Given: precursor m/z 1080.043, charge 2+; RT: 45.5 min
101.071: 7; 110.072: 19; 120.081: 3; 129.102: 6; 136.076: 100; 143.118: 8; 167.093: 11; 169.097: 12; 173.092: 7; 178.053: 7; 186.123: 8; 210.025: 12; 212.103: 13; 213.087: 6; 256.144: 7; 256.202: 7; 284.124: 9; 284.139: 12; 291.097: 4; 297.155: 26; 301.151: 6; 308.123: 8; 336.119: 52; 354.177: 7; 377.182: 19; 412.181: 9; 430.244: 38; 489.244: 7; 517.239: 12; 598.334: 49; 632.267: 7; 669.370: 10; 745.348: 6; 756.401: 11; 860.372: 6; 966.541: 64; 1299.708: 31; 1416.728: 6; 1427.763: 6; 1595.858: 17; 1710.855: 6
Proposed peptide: DGYIDPAQGYLPLSAPAPWK
Confidence: 99%
Close rivals: n/a
Formula: C102H147N23O29
Explained intensity: 77%
Bonds covered: 9 of 19
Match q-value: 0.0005
Protein match: Uncharacterized protein (BOX15_Mlig014741g1, A0A267E3X1)
Position in protein: 57-76
Species: Macrostomum lignano
Neutral mass: 2158.071 Da
Peak annotations:
- 101.071: immonium Q
- 129.102: y1-H2O
- 136.076: immonium Y
- 169.097: internal PA
- 213.087: internal DP
- 256.144: internal PW-CO
- 284.124: internal DPA
- 284.139: internal PW
- 297.155: internal PAQ
- 308.123: a3
- 336.119: b3
- 354.177: internal PAQG
- 412.181: internal DPAQ
- 430.244: y3
- 517.239: internal PAQGY
- 598.334: y5
- 669.370: y6
- 756.401: y7
- 860.372: b8
- 966.541: y9
- 1299.708: y12
- 1427.763: y13
- 1595.858: y15

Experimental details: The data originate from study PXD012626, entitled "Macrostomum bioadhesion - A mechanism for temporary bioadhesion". Species sampled: Macrostomum lignano. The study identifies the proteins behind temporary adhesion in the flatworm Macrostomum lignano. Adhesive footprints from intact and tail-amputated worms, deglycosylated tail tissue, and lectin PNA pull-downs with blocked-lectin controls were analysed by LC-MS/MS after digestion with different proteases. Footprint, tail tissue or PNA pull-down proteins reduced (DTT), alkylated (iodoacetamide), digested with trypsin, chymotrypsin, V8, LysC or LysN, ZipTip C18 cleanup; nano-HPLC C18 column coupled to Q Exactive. Recorded for this sample: strain: DV1; material: adhesive footprints. The protease here was trypsin. Acquired on Q Exactive with HCD.